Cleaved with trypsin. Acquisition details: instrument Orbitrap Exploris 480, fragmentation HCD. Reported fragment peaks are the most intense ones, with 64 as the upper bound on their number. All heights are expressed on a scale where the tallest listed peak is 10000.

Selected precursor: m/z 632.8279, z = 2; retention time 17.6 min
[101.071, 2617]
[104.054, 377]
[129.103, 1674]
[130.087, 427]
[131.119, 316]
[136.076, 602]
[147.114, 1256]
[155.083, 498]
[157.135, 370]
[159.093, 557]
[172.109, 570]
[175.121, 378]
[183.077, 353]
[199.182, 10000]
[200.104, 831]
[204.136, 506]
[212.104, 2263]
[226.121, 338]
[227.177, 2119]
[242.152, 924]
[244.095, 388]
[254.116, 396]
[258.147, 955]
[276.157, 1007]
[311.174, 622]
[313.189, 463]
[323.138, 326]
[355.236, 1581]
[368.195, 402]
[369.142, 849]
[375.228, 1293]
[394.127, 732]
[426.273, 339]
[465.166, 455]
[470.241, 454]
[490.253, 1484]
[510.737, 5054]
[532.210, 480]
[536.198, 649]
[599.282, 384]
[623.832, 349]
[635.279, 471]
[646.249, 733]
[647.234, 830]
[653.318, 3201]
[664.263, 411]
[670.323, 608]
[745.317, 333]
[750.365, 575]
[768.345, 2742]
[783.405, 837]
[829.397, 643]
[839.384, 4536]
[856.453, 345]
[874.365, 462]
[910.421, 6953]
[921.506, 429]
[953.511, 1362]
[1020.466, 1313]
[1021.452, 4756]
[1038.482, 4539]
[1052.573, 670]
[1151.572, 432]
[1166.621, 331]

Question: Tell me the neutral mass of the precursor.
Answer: 1263.641 Da = 2 × (m/z − 1.00728).

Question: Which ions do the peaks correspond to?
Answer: 147.11 is y1 | 276.16 is y2 | 375.23 is y3 | 490.25 is y4 | 653.32 is y5 | 768.35 is y6 | 839.38 is y7 | 910.42 is y8 | 1038.48 is y9 | 1151.57 is y10 | 227.18 is b2 | 355.24 is b3 | 426.27 is b4 | 129.10 is y1-H2O | 130.09 is y1-NH3 | 258.15 is y2-H2O | 1020.47 is y9-H2O | 1021.45 is y9-NH3 | 510.74 is y9-H2O++ | 199.18 is a2 | 172.11 is QA-CO internal | 200.10 is QA internal | 242.15 is IQ internal | 313.19 is IQA internal | 394.13 is DYD internal | 465.17 is ADYD internal | 101.07 is Imm-Q | 136.08 is Imm-Y

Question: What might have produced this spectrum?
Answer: LIQAADYDVEK
Confidence: confident, 99%

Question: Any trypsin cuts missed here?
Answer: Missed sites: 0.